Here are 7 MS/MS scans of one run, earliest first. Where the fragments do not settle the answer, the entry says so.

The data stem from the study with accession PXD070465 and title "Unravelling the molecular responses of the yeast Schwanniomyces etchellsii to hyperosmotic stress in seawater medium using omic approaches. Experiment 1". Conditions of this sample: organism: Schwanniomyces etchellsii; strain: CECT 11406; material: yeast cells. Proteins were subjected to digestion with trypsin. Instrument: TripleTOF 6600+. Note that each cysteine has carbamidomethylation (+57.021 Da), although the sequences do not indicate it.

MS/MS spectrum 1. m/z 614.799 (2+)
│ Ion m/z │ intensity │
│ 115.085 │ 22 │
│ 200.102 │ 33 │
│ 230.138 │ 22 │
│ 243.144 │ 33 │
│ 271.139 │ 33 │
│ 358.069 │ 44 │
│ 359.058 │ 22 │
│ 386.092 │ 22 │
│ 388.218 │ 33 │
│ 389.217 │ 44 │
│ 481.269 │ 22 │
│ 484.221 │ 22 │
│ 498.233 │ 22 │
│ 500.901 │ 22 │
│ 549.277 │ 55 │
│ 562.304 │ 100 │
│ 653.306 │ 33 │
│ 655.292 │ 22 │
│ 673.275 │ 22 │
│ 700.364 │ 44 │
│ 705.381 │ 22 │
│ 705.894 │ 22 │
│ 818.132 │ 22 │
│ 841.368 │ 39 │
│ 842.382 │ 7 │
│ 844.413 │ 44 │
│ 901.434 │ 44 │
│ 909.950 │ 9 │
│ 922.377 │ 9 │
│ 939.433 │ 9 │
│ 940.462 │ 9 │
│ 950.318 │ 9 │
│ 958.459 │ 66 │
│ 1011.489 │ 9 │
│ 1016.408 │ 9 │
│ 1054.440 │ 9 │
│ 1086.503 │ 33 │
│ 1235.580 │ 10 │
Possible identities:
#1 AAGAGGGSGSPAPGSK	good
Calculated mass: 1227.5844 Da
Residues whose order the peaks leave open: G7-S8, G9-A12, P13-K16
Peaks accounted for: 115.085 = a2, 200.102 = b3, 243.144 = a4, 271.139 = b4, 388.218 = y4, 700.364 = y8, 841.368 = b12, 844.413 = y10, 901.434 = y11, 958.459 = y12, 1011.489 = y13-H2O, 1086.503 = y14

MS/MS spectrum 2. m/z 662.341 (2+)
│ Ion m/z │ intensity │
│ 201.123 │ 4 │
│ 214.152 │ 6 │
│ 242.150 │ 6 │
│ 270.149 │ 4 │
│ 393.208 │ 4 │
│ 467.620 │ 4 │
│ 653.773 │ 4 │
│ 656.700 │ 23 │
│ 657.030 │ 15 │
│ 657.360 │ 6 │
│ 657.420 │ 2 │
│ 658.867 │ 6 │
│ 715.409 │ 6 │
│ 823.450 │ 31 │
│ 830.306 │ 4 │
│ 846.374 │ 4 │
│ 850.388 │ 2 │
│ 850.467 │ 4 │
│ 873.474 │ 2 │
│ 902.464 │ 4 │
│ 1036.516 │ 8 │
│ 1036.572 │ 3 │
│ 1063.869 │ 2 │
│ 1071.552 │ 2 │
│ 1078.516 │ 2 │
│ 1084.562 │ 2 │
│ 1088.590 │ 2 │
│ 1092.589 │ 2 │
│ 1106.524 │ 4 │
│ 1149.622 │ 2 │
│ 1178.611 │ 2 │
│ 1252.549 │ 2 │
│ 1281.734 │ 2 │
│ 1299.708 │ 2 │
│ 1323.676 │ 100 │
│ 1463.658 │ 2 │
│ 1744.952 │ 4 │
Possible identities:
#1 SSIGEKDELFAK	good
Calculated mass: 1322.6718 Da
Residues whose order the peaks leave open: G4-E5, K6-E8, L9-F10, A11-K12
Peaks accounted for: 201.123 = y2-NH3, 846.374 = b8, 850.467 = y7, 1036.516 = y9, 1106.524 = b10, 1149.622 = y10

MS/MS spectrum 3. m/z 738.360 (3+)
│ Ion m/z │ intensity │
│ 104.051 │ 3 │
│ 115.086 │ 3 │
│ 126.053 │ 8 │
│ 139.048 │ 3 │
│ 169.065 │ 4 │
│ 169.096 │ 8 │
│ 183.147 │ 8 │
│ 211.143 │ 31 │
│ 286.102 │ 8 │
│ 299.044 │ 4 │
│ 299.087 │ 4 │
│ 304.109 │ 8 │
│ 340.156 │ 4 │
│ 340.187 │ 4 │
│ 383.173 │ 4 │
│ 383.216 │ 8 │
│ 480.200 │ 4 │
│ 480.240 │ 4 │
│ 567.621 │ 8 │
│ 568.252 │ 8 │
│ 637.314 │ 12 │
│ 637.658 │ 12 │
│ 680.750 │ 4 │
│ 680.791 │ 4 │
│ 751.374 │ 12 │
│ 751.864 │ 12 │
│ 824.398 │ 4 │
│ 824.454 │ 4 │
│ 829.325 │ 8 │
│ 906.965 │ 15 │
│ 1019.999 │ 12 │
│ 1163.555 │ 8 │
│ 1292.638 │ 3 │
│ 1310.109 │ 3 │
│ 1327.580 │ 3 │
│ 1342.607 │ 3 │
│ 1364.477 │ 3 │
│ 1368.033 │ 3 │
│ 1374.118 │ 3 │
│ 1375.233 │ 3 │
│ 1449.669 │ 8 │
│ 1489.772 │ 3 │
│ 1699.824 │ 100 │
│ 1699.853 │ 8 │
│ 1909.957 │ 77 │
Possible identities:
#1 SSEPLPTMGGGRDYPPPLADR	good
Calculated mass: 2212.0583 Da
Residues whose order the peaks leave open: S1-E3, P6-T7, M8-Y14, P15-D20
Peaks accounted for: 104.051 = imm M, 211.143 = int. PL, 286.102 = b3-H2O, 304.109 = b3, 340.187 = int. EPL, 383.216 = y7²⁺, 751.374 = y14²⁺, 906.965 = y17²⁺, 1019.999 = b20²⁺, 1699.824 = y16, 1909.957 = y18

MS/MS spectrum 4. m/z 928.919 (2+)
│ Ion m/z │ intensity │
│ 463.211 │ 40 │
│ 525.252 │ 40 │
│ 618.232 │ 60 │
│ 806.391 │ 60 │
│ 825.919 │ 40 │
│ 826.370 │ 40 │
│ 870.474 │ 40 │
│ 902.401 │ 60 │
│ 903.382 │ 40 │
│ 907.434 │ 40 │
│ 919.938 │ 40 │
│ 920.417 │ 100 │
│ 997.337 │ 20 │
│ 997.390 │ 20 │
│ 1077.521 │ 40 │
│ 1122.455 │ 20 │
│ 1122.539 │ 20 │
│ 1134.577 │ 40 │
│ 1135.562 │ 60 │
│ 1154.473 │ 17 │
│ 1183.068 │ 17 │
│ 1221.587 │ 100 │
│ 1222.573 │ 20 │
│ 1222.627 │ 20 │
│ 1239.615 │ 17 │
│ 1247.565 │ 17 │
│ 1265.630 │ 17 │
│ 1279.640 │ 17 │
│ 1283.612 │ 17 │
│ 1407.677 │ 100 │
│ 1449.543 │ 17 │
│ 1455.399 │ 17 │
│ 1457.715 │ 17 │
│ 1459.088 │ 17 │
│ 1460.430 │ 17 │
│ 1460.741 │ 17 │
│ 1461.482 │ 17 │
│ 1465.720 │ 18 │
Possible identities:
#1 STCTWSTLNTIEQCR	good
Calculated mass: 1855.8193 Da
Residues whose order the peaks leave open: S1-T4, T7-L8, T10-E12, Q13-R15
Peaks accounted for: 463.211 = y3, 618.232 = b5-H2O, 806.391 = y6, 826.370 = y13-NH3²⁺, 902.401 = y7-H2O, 903.382 = y7-NH3, 920.417 = y7, 1134.577 = y9, 1221.587 = y10, 1247.565 = b11-H2O, 1407.677 = y11

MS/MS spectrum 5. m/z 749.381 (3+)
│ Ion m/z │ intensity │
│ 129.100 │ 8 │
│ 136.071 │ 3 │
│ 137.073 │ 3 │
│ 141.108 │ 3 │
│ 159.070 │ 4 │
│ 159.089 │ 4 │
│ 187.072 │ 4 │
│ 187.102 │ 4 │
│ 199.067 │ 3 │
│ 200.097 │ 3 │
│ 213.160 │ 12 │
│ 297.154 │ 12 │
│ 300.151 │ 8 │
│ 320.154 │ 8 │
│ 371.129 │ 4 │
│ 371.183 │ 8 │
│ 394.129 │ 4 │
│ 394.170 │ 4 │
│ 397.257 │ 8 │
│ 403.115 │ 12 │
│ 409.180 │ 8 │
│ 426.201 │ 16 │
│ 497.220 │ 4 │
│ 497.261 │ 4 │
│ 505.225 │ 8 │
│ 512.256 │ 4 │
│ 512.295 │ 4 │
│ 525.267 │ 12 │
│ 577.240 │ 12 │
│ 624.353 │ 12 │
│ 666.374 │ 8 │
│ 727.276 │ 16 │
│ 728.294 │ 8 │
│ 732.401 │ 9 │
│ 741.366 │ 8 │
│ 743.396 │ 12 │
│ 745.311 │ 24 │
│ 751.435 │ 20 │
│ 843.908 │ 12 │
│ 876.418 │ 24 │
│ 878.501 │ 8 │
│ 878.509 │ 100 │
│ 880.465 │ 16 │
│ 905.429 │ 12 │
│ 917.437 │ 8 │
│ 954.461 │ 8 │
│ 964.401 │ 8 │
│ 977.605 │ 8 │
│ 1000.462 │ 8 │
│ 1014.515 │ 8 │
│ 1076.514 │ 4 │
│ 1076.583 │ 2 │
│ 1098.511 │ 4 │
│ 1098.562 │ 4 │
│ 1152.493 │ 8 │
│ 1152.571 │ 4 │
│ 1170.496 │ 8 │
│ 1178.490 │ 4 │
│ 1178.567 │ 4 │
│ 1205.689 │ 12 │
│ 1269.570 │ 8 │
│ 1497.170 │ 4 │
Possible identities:
#1 DGDDQTIPAQEVVPGDIVHIK	good
Calculated mass: 2245.1226 Da
Residues whose order the peaks leave open: D1-D4, Q5-I7, P8-Q10, P14-V18, H19-K21
Peaks accounted for: 397.257 = y3, 403.115 = b4, 426.201 = int. PAQE, 525.267 = int. PAQEV, 727.276 = b7-H2O, 743.396 = prec-H2O³⁺, 745.311 = b7, 751.435 = y14²⁺, 878.509 = y8, 1152.493 = b11-H2O, 1170.496 = b11, 1205.689 = y11, 1269.570 = b12

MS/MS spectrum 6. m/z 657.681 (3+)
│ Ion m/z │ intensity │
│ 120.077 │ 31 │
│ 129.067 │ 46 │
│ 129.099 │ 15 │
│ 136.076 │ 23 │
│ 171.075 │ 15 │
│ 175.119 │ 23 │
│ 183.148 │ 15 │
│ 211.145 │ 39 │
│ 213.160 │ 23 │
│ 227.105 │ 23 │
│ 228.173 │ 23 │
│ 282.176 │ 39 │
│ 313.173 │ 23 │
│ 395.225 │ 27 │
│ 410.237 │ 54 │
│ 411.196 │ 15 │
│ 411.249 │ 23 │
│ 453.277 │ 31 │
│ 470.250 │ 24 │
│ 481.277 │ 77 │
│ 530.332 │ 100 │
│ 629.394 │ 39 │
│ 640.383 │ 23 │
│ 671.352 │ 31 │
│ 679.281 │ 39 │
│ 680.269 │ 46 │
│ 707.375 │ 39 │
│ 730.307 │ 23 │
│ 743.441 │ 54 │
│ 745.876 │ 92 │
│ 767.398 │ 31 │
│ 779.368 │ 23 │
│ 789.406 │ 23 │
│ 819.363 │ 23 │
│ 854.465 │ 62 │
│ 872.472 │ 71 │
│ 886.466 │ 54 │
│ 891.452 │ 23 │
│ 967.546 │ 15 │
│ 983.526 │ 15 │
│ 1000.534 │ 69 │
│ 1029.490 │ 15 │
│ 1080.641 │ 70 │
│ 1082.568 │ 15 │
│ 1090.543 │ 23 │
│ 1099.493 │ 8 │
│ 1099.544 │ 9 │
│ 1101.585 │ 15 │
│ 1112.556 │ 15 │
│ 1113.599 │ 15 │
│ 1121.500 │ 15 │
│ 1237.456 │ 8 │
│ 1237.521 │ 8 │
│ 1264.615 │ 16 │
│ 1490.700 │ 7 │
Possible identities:
#1 AGAPLAPEYTQENVELLR	good
Calculated mass: 1970.0109 Da
Residues whose order the peaks leave open: A1-G2, P4-L5, P7-E8, E15-L17
Peaks accounted for: 129.067 = b2, 136.076 = imm Y, 175.119 = y1, 183.148 = int. PL-CO, 211.145 = int. PL, 410.237 = b5, 481.277 = b6, 530.332 = y4, 629.394 = y5, 707.375 = b8, 743.441 = y6, 745.876 = y12²⁺, 854.465 = y7-H2O, 872.472 = y7, 886.466 = y15²⁺, 983.526 = y8-NH3, 1000.534 = y8, 1099.544 = b11, 1101.585 = y9

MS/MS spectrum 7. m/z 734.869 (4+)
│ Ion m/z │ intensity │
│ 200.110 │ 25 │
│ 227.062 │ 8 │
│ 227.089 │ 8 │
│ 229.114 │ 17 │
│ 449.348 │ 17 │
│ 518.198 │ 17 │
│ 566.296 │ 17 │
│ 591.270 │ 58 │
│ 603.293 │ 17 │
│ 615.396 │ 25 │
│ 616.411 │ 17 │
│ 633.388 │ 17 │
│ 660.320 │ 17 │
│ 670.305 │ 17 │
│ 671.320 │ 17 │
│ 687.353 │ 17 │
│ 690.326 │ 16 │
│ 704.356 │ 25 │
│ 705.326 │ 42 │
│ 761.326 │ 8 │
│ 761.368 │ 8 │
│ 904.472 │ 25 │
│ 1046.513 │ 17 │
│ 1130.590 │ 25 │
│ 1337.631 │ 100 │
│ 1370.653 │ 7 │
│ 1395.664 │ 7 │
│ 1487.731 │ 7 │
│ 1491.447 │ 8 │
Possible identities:
#1 AQYDQVLDILDNTGFIPESLIESEAR	tentative
Peaks accounted for: 591.270 = y5, 687.353 = y12-NH3²⁺, 704.356 = y6, 705.326 = b6, 904.472 = y8, 1046.513 = b9, 1370.653 = b12-H2O